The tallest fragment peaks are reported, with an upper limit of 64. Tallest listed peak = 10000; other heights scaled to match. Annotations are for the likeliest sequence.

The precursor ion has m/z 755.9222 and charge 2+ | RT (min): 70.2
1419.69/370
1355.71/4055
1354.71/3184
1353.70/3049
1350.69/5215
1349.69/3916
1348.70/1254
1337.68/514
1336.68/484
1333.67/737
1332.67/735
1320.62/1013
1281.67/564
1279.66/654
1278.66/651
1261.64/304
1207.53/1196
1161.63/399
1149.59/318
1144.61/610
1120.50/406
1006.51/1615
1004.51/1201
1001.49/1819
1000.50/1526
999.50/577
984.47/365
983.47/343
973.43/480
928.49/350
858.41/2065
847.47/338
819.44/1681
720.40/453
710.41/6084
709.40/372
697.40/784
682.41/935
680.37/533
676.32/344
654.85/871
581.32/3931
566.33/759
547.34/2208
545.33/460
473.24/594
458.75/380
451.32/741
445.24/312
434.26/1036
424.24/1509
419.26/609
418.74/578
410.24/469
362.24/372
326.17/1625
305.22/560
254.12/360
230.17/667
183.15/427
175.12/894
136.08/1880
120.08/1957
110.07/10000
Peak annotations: 120.08 -> immonium F; 305.22 -> tag ion; 362.24 -> b1; 418.74 -> b5²⁺; 419.26 -> b2; 458.75 -> b6-NH3²⁺; 566.33 -> b3; 581.32 -> b8²⁺; 654.85 -> b9²⁺; 680.37 -> b4; 819.44 -> b5-NH3; 928.49 -> y8-NH3; 1144.61 -> b8-NH3; 1161.63 -> b8
Candidate: (tmtpro)-GGFNRPLDFIA
Est. probability: 0.99
Elemental formula: C64[13C]7H108N16[15N]2O18 | Monoisotopic mass: 1509.8265 Da | Mass error: +2.2 ppm | Explained intensity: 16% | Taxon: Homo sapiens | Measured neutral mass: 1509.830 Da
Probable second peptide in the scan: (tmtpro)-ELYHVISFDGSYVNYR/3 at m/z 756.05, with 175.12 -> y1; 547.34 -> b2; 710.41 -> b3; 847.47 -> b4; 858.41 -> y7; 973.43 -> y8; 1120.50 -> y9; 1320.62 -> y11; 1419.69 -> y12

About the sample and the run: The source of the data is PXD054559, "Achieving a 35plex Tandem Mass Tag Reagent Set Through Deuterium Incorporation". Sample origin: Homo sapiens. Experimental condition: material: cells. The enzyme used for digestion was trypsin. Fragmentation = HCD.